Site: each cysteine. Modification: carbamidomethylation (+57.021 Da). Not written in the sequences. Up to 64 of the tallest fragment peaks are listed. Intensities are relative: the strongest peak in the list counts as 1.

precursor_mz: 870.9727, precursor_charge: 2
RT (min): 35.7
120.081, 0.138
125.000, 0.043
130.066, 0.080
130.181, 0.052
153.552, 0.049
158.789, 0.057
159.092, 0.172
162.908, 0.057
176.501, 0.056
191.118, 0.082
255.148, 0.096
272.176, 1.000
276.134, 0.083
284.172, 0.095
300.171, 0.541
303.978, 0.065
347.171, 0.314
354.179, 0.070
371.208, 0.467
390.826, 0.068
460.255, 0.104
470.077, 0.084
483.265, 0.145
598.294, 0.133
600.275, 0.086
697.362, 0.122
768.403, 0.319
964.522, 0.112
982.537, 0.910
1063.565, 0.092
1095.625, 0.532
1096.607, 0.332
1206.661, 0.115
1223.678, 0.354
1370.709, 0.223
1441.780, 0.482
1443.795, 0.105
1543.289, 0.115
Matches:
* WIAFQILTAVDQAHK [confident, 99%]
Mods: none | Calculated monoisotopic mass: 1739.9359 Da | Precursor error: -2.9 ppm | Species: Homo sapiens | Observed mass: 1739.931 Da
Explained peaks:
| m/z | ion |
|---|---|
| 284.172 | y2 |
| 483.265 | y4 |
| 598.294 | y5 |
| 697.362 | y6 |
| 768.403 | y7 |
| 982.537 | y9 |
| 1095.625 | y10 |
| 1223.678 | y11 |
| 1441.780 | y13 |
| 300.171 | b2 |
| 371.208 | b3 |
| 964.522 | y9-H2O |
| 1206.661 | y11-NH3 |
| 272.176 | a2 |
| 276.134 | internal FQ |
| 347.171 | internal AFQ |
| 460.255 | internal IAFQ |
| 120.081 | Imm-F |
| 159.092 | Imm-W |

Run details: Sample organism: Homo sapiens. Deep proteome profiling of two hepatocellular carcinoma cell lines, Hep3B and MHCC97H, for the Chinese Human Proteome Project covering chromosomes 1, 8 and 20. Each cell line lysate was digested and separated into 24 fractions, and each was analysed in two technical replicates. Recorded for this sample: run type: fraction series; strain: MHCC97H; material: cells; health: hepatocellular carcinoma; method: Q Exactive, data-dependent LC-MS/MS; fraction: fraction 22. The method of fragmentation was HCD.